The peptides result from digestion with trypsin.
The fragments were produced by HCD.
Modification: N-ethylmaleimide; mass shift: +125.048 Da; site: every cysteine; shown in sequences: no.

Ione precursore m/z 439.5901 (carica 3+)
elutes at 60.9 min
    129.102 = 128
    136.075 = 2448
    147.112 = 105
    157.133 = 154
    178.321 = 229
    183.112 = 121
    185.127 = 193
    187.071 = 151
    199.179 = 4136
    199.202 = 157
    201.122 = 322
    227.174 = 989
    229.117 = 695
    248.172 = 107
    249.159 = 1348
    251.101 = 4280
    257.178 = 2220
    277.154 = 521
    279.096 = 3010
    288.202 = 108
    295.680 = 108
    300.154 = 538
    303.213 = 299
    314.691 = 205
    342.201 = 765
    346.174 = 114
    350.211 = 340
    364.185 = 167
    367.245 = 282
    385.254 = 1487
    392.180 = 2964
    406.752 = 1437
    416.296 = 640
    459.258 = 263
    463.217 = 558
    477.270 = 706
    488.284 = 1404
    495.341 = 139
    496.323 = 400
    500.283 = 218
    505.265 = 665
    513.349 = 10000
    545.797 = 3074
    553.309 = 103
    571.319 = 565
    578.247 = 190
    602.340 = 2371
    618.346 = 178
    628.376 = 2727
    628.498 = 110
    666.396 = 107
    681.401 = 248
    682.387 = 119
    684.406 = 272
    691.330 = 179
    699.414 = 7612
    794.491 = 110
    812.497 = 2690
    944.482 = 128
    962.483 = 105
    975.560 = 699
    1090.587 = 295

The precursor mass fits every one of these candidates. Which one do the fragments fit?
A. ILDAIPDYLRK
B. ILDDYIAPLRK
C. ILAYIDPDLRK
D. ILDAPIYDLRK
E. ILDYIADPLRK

E, which is ILDYIADPLRK. Matched b and y ions stand at 10 for A, 12 for B, 9 for C, 10 for D and 20 for E.

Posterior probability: 99%
Peak identities: y1-H2O at 129.102, imm. Y at 136.075, y1 at 147.112, internal IA-CO at 157.133, internal IA at 185.127, internal AD at 187.071, a2 at 199.179, internal LD-CO at 201.122, b2 at 227.174, internal LD at 229.117, internal YI-CO at 249.159, internal DY-CO at 251.101, y4^2 at 257.178, internal YI at 277.154, internal DY at 279.096, internal IAD at 300.154, y2 at 303.213, y5^2 at 314.691, b3 at 342.201, y6^2 at 350.211, internal PLR at 367.245, internal LDY at 392.180, y7^2 at 406.752, y3 at 416.296, internal DYIA at 463.217, a4 at 477.270, y8^2 at 488.284, y4-H2O at 495.341, y4-NH3 at 496.323, b4 at 505.265, y4 at 513.349, y9^2 at 545.797, y10^2 at 602.340, b5 at 618.346, y5 at 628.376, y6-H2O at 681.401, y6-NH3 at 682.387, y6 at 699.414, y7-H2O at 794.491, y7 at 812.497, y8 at 975.560, y9 at 1090.587